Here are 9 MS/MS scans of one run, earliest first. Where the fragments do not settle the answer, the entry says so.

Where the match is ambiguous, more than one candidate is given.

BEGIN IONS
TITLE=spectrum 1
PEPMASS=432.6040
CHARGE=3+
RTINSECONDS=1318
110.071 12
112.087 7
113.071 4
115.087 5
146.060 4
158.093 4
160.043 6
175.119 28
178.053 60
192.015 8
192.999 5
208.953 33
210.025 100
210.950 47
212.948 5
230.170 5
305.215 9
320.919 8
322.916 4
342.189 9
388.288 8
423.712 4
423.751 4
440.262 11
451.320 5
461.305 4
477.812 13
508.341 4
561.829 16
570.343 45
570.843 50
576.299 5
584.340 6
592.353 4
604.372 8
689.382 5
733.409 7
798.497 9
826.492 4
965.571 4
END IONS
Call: AGGRPHLK[TMTpro]R
Estimated probability: 0.65
Observed mass: 1294.790 Da
Annotated peaks:
mz,ion
110.071,immonium H
112.087,immonium R-NH3
158.093,a3
175.119,y1
305.215,cleaved tag
342.189,b4
477.812,y5^2
576.299,b6
604.372,y8-NH3^2
689.382,b7

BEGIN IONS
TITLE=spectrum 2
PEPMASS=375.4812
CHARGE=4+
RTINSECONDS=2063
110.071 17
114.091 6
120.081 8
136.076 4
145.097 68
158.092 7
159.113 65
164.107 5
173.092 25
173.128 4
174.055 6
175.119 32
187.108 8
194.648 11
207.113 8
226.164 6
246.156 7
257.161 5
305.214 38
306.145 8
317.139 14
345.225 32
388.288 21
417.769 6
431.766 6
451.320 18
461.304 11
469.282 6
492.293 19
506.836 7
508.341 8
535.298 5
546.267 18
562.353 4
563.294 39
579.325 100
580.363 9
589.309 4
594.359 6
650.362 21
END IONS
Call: RC[Carbamidomethyl]LK[TMTpro]EGK[TMTpro]
Estimated probability: 0.70
Observed mass: 1497.896 Da
Annotated peaks:
mz,ion
226.164,y1^2
305.214,cleaved tag
317.139,b2
431.766,b4^2
451.320,y1
508.341,y2

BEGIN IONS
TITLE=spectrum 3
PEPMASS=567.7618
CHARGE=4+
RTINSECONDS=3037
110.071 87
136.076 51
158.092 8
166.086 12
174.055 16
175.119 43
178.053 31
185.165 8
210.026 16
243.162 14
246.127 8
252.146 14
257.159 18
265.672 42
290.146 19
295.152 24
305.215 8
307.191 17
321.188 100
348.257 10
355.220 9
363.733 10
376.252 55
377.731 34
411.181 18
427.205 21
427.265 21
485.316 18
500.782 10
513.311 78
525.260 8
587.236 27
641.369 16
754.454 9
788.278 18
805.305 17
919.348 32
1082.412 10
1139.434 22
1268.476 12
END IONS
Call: [TMTpro]-AHQLVM[Oxidation]EGYNW[Dioxidation]C[Carbamidomethyl]HDR
Estimated probability: 0.90
Observed mass: 2267.018 Da
Annotated peaks:
mz,ion
110.071,immonium H
136.076,immonium Y
158.092,y1-NH3
175.119,y1
257.159,b2^2
290.146,y2
305.215,cleaved tag
321.188,b3^2
348.257,a1
376.252,b1
377.731,b4^2
427.205,y3
427.265,b5^2
485.316,a2
500.782,b6^2
513.311,b2
587.236,y4
641.369,b3
754.454,b4
788.278,y5-NH3
805.305,y5
919.348,y6
1082.412,y7
1139.434,y8
1268.476,y9

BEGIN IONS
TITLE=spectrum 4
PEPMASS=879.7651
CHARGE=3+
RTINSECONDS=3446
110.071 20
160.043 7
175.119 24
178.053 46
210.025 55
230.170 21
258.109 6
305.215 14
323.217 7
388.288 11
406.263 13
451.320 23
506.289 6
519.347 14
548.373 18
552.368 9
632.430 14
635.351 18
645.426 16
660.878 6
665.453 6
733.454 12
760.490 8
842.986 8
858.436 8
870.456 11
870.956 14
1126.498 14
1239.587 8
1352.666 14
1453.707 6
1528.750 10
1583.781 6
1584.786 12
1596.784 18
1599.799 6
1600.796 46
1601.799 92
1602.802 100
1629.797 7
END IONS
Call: [TMTpro]-SNPYC[Carbamidomethyl]EVTM[Oxidation]GSQC[Carbamidomethyl]HITK[TMTpro] picked at isotope +1
Estimated probability: 0.55
Observed mass: 2636.273 Da (M+1 peak)
Annotated peaks:
mz,ion
110.071,immonium H
305.215,cleaved tag
451.320,y1
506.289,b2
552.368,y2
665.453,y3

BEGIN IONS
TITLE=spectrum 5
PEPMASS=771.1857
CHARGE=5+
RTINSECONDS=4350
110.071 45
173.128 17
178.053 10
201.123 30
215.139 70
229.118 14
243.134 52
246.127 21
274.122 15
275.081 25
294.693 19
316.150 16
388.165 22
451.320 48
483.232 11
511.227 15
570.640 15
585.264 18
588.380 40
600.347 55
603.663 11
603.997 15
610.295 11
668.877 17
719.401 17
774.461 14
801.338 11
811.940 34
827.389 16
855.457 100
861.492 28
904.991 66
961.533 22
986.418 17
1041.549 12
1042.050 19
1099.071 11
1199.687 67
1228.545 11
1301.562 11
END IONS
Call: IESSSSHVSEGQSLDLNC[Carbamidomethyl]LVSGQTHPQISWHK[TMTpro]
Estimated probability: 0.90
Observed mass: 3850.892 Da
Annotated peaks:
mz,ion
110.071,immonium H
173.128,internal SL-CO
201.123,internal SL
215.139,a2
229.118,internal LD
243.134,b2
246.127,internal C[Carbamidomethyl]L-CO
274.122,internal C[Carbamidomethyl]L
275.081,internal NC[Carbamidomethyl]
294.693,y2^2
316.150,internal VSE
388.165,internal LNC[Carbamidomethyl]
451.320,y1
570.640,y12^3
588.380,y2
600.347,y7^2
603.663,y13^3
603.997,y13^3 isotope
668.877,y8^2
719.401,y9^2
774.461,y3
811.940,y11^2
827.389,b8
855.457,y12^2
861.492,y4
904.991,y13^2
961.533,y14^2
1041.549,y15^2
1042.050,y15^2 isotope
1199.687,y7
1228.545,b12

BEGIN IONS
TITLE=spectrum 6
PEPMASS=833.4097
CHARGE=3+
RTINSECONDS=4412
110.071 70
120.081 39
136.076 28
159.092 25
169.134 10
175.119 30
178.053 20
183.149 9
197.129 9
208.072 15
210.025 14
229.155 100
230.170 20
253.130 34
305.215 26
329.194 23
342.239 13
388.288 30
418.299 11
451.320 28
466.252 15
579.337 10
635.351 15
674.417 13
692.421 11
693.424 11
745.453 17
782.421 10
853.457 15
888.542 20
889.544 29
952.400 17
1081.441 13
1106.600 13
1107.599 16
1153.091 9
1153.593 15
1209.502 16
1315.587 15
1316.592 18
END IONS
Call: NSWK[TMTpro]IDQLQEGC[Carbamidomethyl]SYYFR
Estimated probability: 0.80
Observed mass: 2497.207 Da
Annotated peaks:
mz,ion
120.081,immonium F
136.076,immonium Y
159.092,immonium W
175.119,y1
305.215,cleaved tag
952.400,y7
1081.441,y8
1209.502,y9

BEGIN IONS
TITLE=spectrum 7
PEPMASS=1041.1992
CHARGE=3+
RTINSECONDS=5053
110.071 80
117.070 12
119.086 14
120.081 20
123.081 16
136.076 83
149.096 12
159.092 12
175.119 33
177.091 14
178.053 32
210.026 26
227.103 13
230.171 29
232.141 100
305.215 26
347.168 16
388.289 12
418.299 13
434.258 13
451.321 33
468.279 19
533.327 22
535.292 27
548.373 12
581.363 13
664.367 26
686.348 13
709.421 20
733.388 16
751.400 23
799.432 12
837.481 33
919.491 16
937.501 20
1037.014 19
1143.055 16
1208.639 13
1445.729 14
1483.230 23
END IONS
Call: [TMTpro]-YLQQPDC[Carbamidomethyl]LLVGTNMDNRLPLEN[Deamidated]GR
Estimated probability: 0.90
Observed mass: 3120.576 Da
Annotated peaks:
mz,ion
136.076,immonium Y
175.119,y1
232.141,y2
305.215,cleaved tag
347.168,y3
468.279,b1
535.292,y9^2
581.363,b2
686.348,y6
709.421,b3
799.432,y7
837.481,b4
1037.014,y18^2
1143.055,y20^2
1445.729,b22^2

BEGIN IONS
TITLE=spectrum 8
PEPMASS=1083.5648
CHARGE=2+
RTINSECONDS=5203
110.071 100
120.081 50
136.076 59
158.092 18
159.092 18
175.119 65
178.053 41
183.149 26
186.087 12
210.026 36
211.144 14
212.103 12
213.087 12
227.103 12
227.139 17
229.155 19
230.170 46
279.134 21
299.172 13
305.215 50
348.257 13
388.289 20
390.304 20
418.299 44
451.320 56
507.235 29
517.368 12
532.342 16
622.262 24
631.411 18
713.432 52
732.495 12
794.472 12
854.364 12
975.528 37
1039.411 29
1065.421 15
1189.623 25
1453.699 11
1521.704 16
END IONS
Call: [TMTpro]-INLGC[Carbamidomethyl]DVDFDIAGPSIR
Estimated probability: 0.90
Observed mass: 2165.115 Da
Annotated peaks:
mz,ion
120.081,immonium F
158.092,y1-NH3
175.119,y1
305.215,cleaved tag
390.304,a1
418.299,b1
532.342,b2
713.432,y7
975.528,y9
1189.623,y11
1453.699,b10
1521.704,y14

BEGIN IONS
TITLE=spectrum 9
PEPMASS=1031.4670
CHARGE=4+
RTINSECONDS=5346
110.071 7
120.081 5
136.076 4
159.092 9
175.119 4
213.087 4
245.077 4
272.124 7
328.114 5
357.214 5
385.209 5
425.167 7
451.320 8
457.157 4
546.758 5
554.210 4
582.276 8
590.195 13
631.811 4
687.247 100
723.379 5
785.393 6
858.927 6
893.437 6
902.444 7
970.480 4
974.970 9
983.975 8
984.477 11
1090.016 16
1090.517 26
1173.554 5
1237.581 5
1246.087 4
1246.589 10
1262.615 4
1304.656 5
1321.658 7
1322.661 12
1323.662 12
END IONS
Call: [TMTpro]-FWHDSDAVLGHFSYPDPSQWTDEELGIPPDDED picked at isotope +2
Estimated probability: 0.90
Observed mass: 4121.839 Da (M+2 peak)
Annotated peaks:
mz,ion
110.071,immonium H
120.081,immonium F
136.076,immonium Y
159.092,immonium W
213.087,internal PD
245.077,y2-H2O
328.114,internal PDD
425.167,internal PPDD
457.157,internal PDDE
546.758,b6^2
554.210,internal PPDDE
582.276,b7^2
590.195,y5
631.811,b8^2
687.247,y6
785.393,b11^2
858.927,b12^2
893.437,b13-H2O^2
902.444,b13^2
974.970,b14-H2O^2
983.975,b14^2
984.477,b14^2 isotope
1090.016,b16^2
1090.517,b16^2 isotope
1237.581,b19-NH3^2
1246.087,b19^2
1246.589,b19^2 isotope
1262.615,b8

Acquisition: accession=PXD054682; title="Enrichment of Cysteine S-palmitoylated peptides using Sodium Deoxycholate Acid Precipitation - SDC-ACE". The study's record names Acyrthosiphon pisum and Mus musculus. Experimental condition: material: tissue membrane protein fraction (pooled TMT mix of six tissues); tmt channels: kidney, heart, brain, liver, brown adipose tissue, white adipose tissue (2 replicates each), tissue mixture; extract: SDC-ACE enriched de-palmitoylated peptides; method: TMTpro labelling, high pH RP fractionation, Orbitrap Exploris 480, HCD; fraction: high pH fraction 05. Peptides were produced with trypsin as the protease. Fragmentation was carried out by HCD.